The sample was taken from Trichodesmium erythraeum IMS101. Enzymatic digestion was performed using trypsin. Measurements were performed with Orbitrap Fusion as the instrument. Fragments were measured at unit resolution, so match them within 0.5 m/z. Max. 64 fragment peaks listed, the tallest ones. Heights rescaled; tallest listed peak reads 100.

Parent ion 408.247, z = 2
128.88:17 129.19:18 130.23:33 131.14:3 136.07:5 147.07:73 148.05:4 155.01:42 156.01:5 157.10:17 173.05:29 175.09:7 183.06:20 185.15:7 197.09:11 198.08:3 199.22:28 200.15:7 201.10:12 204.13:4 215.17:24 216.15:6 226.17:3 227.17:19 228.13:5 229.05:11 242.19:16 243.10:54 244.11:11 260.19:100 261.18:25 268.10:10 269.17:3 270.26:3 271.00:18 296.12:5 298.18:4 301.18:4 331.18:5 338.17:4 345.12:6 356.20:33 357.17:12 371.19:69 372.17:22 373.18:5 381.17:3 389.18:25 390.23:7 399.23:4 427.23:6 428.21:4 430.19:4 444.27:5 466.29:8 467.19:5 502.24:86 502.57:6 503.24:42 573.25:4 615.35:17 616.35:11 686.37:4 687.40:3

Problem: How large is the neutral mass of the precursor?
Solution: Neutral mass: 814.479 Da; formula: (m/z − 1.00728) × 2.

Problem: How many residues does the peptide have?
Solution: 7 amino acid residues.

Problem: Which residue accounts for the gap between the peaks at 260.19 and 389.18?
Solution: The interval measures 128.99 and matches glutamate (E), residue mass 129.04.

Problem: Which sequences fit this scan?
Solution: EAILEIK
Reliability: 0.90

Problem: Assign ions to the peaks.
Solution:
- y1, 147.07
- a2, 173.05
- b2-H2O, 183.06
- b2, 201.10
- y2-H2O, 242.19
- y2-NH3 or y4-H2O 2+, 243.10
- y2, 260.19
- b3-H2O, 296.12
- y3-H2O, 371.19
- y3, 389.18
- y3 isotope, 390.23
- b4, 427.23
- y4, 502.24
- y5, 615.35
- y6, 686.37

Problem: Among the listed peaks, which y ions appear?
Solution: y1, y2, y3, y4, y5 and y6.

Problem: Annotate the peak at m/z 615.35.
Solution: The ion at m/z 615.35 is y5, corresponding to the last 5 residues (ILEIK), charge 1+.

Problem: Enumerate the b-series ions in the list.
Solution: b2 and b4.